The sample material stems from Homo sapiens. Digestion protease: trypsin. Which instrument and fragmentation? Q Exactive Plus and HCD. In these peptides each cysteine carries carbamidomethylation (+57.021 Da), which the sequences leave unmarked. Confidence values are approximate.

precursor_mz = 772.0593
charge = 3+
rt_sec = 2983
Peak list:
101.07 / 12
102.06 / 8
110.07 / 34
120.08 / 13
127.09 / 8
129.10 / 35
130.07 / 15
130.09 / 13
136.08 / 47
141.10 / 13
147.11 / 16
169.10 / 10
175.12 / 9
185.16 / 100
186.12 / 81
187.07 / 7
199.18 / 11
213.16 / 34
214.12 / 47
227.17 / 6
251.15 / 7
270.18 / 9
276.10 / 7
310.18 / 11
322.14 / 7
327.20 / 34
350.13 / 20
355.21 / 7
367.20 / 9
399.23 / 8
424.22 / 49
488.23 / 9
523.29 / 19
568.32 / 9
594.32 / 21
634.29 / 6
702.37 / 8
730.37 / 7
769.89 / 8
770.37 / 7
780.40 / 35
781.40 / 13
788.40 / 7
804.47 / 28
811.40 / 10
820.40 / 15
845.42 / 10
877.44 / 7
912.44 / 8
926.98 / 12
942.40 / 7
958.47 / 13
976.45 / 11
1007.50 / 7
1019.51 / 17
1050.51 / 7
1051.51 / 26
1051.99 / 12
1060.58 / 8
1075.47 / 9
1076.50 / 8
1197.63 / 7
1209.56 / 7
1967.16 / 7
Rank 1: IVGEYLTGM(ox)HHQQPIAVGGYK
Probability: 0.99
Molecular formula: C104H160N28O30S
Error: -0.7 ppm
Matched intensity: 59%
Source protein: [Pyruvate dehydrogenase [acetyl-transferring]]-phosphatase 1, mitochondrial (PDP1, Q9P0J1)
Position in protein: 432-452
Precursor neutral mass: 2313.156 Da
Assignments: 101.07 -> imm Q | 102.06 -> imm E | 110.07 -> imm H | 129.10 -> y1-H2O | 130.09 -> y1-NH3 | 136.08 -> imm Y | 147.11 -> y1 | 185.16 -> a2 | 187.07 -> internal GE | 213.16 -> b2 | 214.12 -> internal VGG | 270.18 -> b3 | 310.18 -> y2 | 350.13 -> internal GEY | 367.20 -> y3 | 399.23 -> b4 | 424.22 -> y4 | 523.29 -> y5 | 594.32 -> y6 | 769.89 -> y14++ | 788.40 -> y15-CH4SO++ | 804.47 -> y8 | 811.40 -> y15-H2O++ | 820.40 -> y15++ | 958.47 -> y17++ | 1019.51 -> y19-CH4SO++ | 1051.51 -> y19++ | 1060.58 -> y10 | 1197.63 -> y11